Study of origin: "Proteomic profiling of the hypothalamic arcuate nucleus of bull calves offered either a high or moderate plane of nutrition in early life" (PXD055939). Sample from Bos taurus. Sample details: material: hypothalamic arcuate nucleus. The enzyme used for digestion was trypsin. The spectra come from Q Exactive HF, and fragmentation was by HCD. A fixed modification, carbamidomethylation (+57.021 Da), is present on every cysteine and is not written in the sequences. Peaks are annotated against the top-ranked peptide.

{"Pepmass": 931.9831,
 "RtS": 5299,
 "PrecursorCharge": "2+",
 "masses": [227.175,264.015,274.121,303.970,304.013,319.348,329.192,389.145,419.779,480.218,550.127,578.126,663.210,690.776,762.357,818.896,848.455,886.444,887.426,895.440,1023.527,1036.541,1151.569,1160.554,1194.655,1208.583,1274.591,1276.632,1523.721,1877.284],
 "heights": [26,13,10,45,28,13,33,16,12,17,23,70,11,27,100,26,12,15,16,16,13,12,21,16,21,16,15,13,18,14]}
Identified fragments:
y3+: 329.192
y9+: 1023.527
y13+: 1523.721
y13++: 762.357
y14++: 818.896
b2+: 227.175
Candidates, best first: {"LLLPGWCHLTVEDGPR": "90%"}
Calculated mass: 1861.9509 Da
Mass error: +0.4 ppm
Explained intensity: 31%
Backbone bonds with an ion: 4 of 15
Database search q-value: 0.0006
Species: Bos taurus
Order not shown by the fragments: P4-C7, H8-D13, G14-R16